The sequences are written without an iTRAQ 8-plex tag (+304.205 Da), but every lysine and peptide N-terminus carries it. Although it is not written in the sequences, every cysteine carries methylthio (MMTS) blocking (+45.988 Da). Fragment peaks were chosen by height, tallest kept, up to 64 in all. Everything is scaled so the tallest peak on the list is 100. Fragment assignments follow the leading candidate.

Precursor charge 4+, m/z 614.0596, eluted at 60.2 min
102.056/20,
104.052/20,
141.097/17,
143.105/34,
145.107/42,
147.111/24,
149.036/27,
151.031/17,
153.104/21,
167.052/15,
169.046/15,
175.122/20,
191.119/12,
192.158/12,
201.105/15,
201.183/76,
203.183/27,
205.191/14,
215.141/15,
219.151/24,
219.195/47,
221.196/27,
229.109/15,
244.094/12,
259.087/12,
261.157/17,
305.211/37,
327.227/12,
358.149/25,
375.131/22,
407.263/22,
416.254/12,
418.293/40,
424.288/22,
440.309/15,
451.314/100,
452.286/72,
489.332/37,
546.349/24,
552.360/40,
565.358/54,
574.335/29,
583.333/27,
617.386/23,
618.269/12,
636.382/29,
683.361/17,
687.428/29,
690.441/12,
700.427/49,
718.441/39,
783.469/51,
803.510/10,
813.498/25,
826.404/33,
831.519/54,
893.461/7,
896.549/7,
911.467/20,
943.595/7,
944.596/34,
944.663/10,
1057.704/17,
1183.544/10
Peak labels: y1 at 451.314, y2 at 552.360, y5 at 911.467, b1 at 452.286, b4 at 826.404, b7 at 1183.544, y5-18 at 893.461, a1 at 424.288, E immonium at 102.056, M immonium at 104.052, cleaved tag at 305.211
Ranked matches:
1. FMQDPMEIFVDDETK	90%
Modifications: only the fixed ones; Intensity explained: 23%; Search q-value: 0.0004; From protein: Spliceosome RNA helicase DDX39B (DDX39B, Q13838); Observed mass: 2452.209 Da

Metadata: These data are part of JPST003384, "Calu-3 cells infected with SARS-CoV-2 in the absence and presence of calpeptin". Sample: Homo sapiens. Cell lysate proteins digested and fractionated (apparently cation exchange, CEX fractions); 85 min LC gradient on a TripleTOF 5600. Conditions of this sample: strain: Calu-3; material: cells. The protease used was trypsin. Instrument | TripleTOF 5600.